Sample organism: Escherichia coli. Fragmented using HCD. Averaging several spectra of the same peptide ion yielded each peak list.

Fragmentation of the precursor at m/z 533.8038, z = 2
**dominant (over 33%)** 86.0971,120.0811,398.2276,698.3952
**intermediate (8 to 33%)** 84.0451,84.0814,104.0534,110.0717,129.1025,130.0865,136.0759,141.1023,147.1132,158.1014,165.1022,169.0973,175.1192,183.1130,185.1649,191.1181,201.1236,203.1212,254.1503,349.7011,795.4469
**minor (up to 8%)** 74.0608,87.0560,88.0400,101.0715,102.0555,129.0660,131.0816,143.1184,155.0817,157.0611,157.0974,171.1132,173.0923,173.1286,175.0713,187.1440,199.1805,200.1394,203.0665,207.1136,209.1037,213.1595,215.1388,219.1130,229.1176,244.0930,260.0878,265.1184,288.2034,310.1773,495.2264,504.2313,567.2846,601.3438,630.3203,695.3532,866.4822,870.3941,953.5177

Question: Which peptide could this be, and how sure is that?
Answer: ISAPPGVNGVR
Reliability: almost certain, 99%

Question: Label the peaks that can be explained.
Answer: 175.1192: y1+ | 601.3438: y6+ | 698.3952: y7+ | 349.7011: y7++ | 795.4469: y8+ | 398.2276: y8++ | 866.4822: y9+ | 953.5177: y10+ | 201.1236: b2+ | 183.1130: b2-H2O+ | 254.1503: b3-H2O+ | 173.1286: a2+ | 129.1025: int(GV-CO) | 141.1023: int(AP-CO) | 155.0817: int(PG) | 157.0974: int(GV) | 169.0973: int(AP) | 86.0971: immonium L/I | 87.0560: immonium N